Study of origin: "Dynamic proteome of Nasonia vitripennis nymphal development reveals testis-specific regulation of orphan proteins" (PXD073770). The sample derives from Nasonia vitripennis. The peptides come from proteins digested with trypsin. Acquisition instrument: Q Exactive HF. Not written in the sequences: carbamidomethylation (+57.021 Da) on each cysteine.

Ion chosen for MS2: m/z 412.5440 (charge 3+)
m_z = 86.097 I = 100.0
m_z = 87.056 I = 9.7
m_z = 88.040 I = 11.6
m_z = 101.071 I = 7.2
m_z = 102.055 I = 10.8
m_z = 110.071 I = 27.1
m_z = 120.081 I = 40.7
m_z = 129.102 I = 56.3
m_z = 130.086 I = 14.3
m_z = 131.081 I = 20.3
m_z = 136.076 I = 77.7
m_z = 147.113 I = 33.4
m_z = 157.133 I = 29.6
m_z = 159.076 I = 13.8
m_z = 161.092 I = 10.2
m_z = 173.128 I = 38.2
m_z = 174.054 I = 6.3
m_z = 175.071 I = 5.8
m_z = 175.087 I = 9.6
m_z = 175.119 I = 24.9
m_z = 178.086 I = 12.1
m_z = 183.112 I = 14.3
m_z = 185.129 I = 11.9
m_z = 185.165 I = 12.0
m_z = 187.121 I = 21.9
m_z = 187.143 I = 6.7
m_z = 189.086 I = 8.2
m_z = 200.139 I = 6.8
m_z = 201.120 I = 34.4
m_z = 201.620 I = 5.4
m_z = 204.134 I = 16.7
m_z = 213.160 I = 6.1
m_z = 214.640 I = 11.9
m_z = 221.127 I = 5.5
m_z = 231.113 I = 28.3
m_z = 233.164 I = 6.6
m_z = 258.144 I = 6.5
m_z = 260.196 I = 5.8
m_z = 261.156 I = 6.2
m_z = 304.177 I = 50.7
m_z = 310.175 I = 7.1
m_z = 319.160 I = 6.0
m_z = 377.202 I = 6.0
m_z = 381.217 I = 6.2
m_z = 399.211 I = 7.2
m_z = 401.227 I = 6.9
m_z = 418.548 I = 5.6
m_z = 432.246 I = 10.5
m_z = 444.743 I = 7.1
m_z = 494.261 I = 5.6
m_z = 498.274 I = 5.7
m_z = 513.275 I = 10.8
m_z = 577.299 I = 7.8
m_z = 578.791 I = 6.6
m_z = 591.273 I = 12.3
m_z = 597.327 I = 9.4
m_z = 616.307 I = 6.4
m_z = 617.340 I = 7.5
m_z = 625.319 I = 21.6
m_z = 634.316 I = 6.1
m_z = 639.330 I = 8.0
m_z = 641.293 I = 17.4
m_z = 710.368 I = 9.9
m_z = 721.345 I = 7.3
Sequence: RFPPFSNENK
Probability: 99%
Modifications: none | Precursor mass error: +0.6 ppm | Matched intensity: 29% | Bond coverage: 5 of 9 | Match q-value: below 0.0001 | Order taken from the database: R1-F2, P4-F5, S6-E8
Explained peaks:
mz,ion
147.11,y1
261.16,y2
131.08,y2++
591.27,y5
304.18,b2
401.23,b3
201.12,b3++
129.10,y1-H2O
130.09,y1-NH3
87.06,N immonium
102.06,E immonium
120.08,F immonium
201.62,b3++ iso1